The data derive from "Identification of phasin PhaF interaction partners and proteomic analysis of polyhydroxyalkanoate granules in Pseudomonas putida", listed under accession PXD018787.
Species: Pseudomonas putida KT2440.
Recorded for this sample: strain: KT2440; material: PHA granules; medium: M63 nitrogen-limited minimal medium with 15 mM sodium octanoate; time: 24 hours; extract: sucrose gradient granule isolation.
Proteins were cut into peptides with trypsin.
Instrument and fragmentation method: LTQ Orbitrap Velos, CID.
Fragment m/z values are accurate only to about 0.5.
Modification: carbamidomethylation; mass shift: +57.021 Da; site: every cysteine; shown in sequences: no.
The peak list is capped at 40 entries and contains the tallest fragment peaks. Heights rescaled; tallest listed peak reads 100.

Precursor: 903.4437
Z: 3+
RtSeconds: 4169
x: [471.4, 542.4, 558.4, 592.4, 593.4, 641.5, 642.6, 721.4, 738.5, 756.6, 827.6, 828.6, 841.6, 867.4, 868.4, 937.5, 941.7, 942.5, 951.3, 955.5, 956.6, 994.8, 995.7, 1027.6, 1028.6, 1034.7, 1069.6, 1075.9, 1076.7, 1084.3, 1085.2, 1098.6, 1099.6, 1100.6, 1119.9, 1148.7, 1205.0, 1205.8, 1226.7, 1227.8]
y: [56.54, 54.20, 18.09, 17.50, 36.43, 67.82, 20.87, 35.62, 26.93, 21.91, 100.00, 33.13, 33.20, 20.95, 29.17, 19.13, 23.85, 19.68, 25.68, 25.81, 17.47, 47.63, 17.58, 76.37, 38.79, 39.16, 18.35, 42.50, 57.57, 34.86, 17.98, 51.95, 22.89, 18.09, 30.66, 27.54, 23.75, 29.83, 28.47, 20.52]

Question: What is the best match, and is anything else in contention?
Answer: LTDEVYSFNADNLQAEAWVAGLGPK, probability 0.99

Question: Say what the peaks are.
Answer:
* 827.6 = y8
* 1027.6 = y10
* 641.5 = y7
* 471.4 = y5
* 542.4 = y6
* 1098.6 = y11
* 994.8 = y19++
* 1075.9 = y20++
* 1034.7 = b18++
* 1028.6 = y10 iso1
* 721.4 = b6
* 1084.3 = b19++
* 841.6 = b15++
* 828.6 = y8 iso1
* 1119.9 = b20++
* 1226.7 = y12
* 955.5 = b8
* 951.3 = y18++
* 941.7 = b17++
* 1205.0 = b22++
* 1099.6 = y11 iso1
* 642.6 = y7 iso1
* 1227.8 = y12 iso1
* 937.5 = b8-H2O
* 1069.6 = b9
* 558.4 = b5
* 956.6 = b8 iso1

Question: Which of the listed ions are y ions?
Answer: y5, y6, y7, y8, y10, y11, y12, y18, y19 and y20.

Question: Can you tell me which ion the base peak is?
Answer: For m/z 827.6, the assignment is y8: the last 8 residues (WVAGLGPK), charge 1+.

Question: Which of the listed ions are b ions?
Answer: b5, b6, b8, b9, b15, b17, b18, b19, b20 and b22.